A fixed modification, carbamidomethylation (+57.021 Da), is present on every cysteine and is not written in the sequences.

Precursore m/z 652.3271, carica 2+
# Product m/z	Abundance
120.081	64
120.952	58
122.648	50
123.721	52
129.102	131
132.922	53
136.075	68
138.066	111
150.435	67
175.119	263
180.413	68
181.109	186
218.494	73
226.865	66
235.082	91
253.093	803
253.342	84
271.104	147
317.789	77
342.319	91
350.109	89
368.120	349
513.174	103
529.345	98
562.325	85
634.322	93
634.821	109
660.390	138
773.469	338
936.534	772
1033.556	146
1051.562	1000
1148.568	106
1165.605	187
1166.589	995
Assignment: HDN(+0.98)YLMQLLR - confident
Monoisotopic mass: 1302.6391 Da
Matched intensity: 72%
Cleavages seen: 7 of 9
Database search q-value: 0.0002
Residues whose order the peaks leave open: Q7-L9
Interpreted peaks:
  175.12 y1
  529.35 y4
  660.39 y5
  773.47 y6
  936.53 y7
  1051.56 y8
  1166.59 y9
  253.09 b2
  368.12 b3
  1148.57 y9-H2O
  235.08 b2-H2O
  350.11 b3-H2O
  513.17 b4-H2O
  136.08 imm(Y)

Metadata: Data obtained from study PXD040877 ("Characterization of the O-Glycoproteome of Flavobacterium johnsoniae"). Sample source (organism): Flavobacterium johnsoniae UW101. Experimental condition: strain: UW101; extract: SDS-PAGE gel bands, trypsin digest. Cleavage enzyme: trypsin. Measured on Orbitrap Fusion Lumos.